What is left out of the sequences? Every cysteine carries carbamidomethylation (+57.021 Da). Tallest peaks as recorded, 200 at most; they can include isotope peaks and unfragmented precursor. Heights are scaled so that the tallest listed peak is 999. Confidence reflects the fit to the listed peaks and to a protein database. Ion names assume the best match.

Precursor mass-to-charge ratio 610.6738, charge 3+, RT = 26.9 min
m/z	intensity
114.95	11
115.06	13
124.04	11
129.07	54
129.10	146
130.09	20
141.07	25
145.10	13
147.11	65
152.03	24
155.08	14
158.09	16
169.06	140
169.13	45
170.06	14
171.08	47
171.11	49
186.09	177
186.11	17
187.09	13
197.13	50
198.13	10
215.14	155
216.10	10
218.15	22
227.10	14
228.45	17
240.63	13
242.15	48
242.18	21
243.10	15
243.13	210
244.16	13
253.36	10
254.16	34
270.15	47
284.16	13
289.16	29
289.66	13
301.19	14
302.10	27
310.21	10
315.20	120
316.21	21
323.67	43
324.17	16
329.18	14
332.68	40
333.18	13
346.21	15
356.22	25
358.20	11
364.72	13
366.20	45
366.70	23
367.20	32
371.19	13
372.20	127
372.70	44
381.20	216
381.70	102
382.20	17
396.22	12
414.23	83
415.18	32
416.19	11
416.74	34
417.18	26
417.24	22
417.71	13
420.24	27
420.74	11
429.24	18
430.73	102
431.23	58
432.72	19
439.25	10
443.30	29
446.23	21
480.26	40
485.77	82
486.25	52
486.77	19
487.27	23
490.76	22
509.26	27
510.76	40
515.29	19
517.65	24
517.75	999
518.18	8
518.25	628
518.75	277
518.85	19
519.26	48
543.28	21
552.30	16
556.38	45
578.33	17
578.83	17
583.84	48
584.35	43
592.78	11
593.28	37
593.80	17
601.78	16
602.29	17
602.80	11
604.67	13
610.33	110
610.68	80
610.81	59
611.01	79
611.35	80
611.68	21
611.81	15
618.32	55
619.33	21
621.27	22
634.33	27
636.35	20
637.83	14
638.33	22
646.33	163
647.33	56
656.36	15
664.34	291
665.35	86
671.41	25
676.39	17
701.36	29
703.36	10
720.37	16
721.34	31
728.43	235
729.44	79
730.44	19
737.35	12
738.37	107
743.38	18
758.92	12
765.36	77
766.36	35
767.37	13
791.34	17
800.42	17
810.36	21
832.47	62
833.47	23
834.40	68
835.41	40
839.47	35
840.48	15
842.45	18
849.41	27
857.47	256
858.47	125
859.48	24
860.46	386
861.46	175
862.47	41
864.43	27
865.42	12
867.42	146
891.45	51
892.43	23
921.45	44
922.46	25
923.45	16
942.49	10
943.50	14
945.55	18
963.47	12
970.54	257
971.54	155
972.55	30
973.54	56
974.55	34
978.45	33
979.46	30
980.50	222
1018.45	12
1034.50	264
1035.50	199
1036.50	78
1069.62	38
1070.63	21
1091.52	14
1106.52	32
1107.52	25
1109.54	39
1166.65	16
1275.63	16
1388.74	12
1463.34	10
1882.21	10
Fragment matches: 129.10 y1-H2O | 130.09 y1-NH3 | 147.11 y1 | 218.15 y2 | 240.63 b4++ | 254.16 b2 | 284.16 internal-SPV | 289.16 b5++ | 289.66 b5++ 13C | 302.10 internal-EGD | 310.21 internal-PVI | 315.20 y3 | 316.21 y3 13C | 323.67 b6-H2O++ | 324.17 b6-H2O++ 13C | 332.68 b6++ | 333.18 b6++ 13C | 364.72 y7++ | 372.20 b7-H2O++ | 372.70 b7-H2O++ 13C | 381.20 b7++ | 381.70 b7++ 13C | 382.20 b7++ 13C2 | 414.23 internal-GDLK | 415.18 internal-IEGD | 420.24 y8-H2O++ | 420.74 y8-H2O++ 13C | 429.24 y8++ | 430.73 b8++ | 431.23 b8++ 13C | 439.25 internal-PVIE | 443.30 y4 | 480.26 b4 | 487.27 b9++ | 556.38 y5 | 578.33 y16+++ | 583.84 y11++ | 584.35 y11++ 13C | 604.67 precursor-H2O+++ | 636.35 a6 | 637.83 b12++ | 638.33 b12++ 13C | 646.33 b6-H2O | 647.33 b6-H2O 13C | 664.34 b6 | 665.35 b6 13C | 671.41 y6 | 728.43 y7 | 729.44 y7 13C | 730.44 y7 13C2 | 743.38 b7-H2O | 832.47 a8 | 833.47 a8 13C | 839.47 y8-H2O | 842.45 b16++ | 857.47 y8 | 858.47 y8 13C | 859.48 y8 13C2 | 860.46 b8 | 861.46 b8 13C | 862.47 b8 13C2 | 945.55 a9 | 973.54 b9 | 1069.62 y10
Best candidate: PRPEPSPVIEGDLKPAK
Probability: 0.99
Could also be: none in contention
Mods: none
Molecular formula: C82H136N22O25
Calculated mass: 1829.0047 Da
Precursor mass error: -2.8 ppm
Matched intensity: 36%
Bonds covered: 15 of 16
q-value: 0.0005
Source protein: NADH dehydrogenase [ubiquinone] 1 alpha subcomplex subunit 8 (Ndufa8, F7EXQ7)
Location: 197-213
Species: Rattus norvegicus
Measured neutral mass: 1829.000 Da

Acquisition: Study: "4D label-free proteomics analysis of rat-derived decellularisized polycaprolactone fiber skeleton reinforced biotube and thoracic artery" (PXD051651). Sample species: Rattus norvegicus. Sample conditions: material: decellularized polycaprolactone fiber reinforced biotube. The protease here was trypsin. The instrument in this experiment was Orbitrap Fusion; ions were fragmented by HCD.